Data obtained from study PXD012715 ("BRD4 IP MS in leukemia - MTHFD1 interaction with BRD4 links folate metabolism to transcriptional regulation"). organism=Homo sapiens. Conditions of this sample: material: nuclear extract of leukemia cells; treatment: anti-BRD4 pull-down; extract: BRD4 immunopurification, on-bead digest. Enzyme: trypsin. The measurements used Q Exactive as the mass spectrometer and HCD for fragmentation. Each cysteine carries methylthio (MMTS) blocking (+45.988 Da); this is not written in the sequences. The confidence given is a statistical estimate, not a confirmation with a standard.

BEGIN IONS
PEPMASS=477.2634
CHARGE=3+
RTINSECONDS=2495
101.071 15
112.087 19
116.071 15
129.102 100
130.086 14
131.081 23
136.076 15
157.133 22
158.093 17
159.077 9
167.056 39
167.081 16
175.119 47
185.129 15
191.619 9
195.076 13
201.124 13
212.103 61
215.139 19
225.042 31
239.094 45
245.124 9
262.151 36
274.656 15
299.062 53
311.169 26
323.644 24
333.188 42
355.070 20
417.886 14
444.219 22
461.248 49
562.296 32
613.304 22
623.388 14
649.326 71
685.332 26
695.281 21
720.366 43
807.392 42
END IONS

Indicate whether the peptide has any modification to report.
The answer is no.

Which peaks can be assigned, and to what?
175.119 y1 +R, 262.151 y2 +S, 333.188 y3 +A, 461.248 y4 +Q, 562.296 y5 +T, 649.326 y6 +S, 720.366 y7 +A, 807.392 y8 +S, 185.129 b2 +IA, 623.388 b6, 158.093 y1-NH3, 245.124 y2-NH3, 444.219 y4-NH3, 157.133 a2, 131.081 int. SA-CO, 159.077 int. SA, 212.103 int. PN, 311.169 int. PNV, 101.071 immonium Q, 112.087 immonium R-NH3

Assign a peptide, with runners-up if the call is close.
IAKPNVSASTQASR [0.99]

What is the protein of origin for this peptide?
Serine-protein kinase ATM (ATM, Q13315), residues 77 to 90.

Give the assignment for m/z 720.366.
m/z 720.366: y7, the last 7 residues (ASTQASR), charge 1+.